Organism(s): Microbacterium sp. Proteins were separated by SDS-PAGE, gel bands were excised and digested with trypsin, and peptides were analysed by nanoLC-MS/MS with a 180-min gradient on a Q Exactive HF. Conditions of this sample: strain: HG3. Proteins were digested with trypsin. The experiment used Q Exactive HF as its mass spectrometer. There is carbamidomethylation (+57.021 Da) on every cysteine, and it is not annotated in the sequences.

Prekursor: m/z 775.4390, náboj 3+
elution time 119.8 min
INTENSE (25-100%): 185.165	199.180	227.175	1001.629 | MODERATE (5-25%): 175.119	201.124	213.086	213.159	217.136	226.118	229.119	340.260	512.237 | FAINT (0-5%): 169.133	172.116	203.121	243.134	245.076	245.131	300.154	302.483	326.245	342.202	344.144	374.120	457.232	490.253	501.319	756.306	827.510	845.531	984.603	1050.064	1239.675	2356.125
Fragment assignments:
m/z 175.119: y1
m/z 1001.629: y8
m/z 501.319: y8++
m/z 227.175: b2
m/z 340.260: b3
m/z 984.603: y8-NH3
m/z 199.180: a2
m/z 185.165: LV-CO internal
m/z 201.124: VE-CO internal
m/z 213.086: PD internal
m/z 213.159: LV internal
m/z 229.119: VE internal
m/z 245.076: ED internal
m/z 300.154: DLA internal
m/z 326.245: LLV internal
m/z 342.202: LVE internal
m/z 344.144: VED internal
m/z 374.120: EDE internal
m/z 457.232: LVED internal
m/z 512.237: PDLAD internal
Interpretation: ILLVEDEPDLADPLAYLLRR
Reliability: toss-up, 60%
Close rivals: nothing close
Observed mass: 2323.295 Da